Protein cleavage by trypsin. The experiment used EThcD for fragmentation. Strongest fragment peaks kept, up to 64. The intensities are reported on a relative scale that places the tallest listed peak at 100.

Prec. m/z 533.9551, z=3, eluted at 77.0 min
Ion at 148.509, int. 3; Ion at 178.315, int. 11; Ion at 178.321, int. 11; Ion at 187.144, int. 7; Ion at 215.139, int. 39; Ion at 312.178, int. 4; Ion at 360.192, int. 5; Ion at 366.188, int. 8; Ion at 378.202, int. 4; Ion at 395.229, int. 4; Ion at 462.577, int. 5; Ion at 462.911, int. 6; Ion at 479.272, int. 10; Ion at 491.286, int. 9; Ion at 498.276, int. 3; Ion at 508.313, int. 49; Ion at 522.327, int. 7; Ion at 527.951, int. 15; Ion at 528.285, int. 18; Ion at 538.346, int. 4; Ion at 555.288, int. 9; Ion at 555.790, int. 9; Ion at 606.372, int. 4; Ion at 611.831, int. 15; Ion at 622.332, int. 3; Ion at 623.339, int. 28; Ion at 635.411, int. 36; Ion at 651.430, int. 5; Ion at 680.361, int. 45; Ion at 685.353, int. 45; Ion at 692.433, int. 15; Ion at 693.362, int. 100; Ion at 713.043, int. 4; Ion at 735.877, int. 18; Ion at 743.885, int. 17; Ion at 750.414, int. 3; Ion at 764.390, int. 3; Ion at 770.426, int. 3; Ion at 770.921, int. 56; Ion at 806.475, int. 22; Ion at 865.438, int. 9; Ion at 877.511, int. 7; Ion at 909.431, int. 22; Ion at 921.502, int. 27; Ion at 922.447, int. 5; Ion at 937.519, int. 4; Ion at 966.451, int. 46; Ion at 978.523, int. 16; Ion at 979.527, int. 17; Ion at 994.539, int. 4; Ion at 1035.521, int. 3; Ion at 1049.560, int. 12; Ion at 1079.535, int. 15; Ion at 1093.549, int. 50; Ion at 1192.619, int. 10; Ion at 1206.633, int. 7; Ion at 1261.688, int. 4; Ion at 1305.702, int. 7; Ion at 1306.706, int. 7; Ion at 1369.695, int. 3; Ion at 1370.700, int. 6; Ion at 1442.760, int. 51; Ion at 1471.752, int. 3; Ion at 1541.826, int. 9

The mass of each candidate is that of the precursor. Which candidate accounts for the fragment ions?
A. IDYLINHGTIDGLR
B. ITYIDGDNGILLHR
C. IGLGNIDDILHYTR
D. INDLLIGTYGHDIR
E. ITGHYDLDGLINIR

B: ITYIDGDNGILLHR. The matched b, y, c and z ions number 3 for A, 33 for B, 3 for C, 4 for D and 7 for E.

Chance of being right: 99%
Explained peaks:
y2+ +HR	312.178
y4+ +LL	538.346
y5+ +I	651.430
y8+ +DNG	937.519
y9+ +G	994.539
y10++ +D	555.288
y11++ +I	611.831
y12++ +Y	693.362
y12+++	462.577
y13++ +T	743.885
z4+	522.327
z5+ +I	635.411
z6+ +G	692.433
z7+ +N	806.475
z8+ +D	921.502
z9+ +G	978.523
z10+ +D	1093.549
z11+ +I	1206.633
z12+ +Y	1369.695
z12++	685.353
z13++ +T	735.877
b2+ +IT	215.139
b3+ +Y	378.202
b4+ +I	491.286
c3+ +ITY	395.229
c4+ +I	508.313
c5+ +D	623.339
c6+ +G	680.361
c8+ +DN	909.431
c9+ +G	966.451
c10+ +I	1079.535
c11+ +L	1192.619
c12+ +L	1305.702
c13+ +H	1442.760
z9+H+	979.527
z12+H+	1370.700
z13+H+	1471.752
b3-H2O+	360.192
c5-H+	622.332
a2+	187.144
p-H2O+++	527.951
y12+++ 13C	462.911
p-H2O+++ 13C	528.285
y10++ 13C	555.790
c12+ 13C	1306.706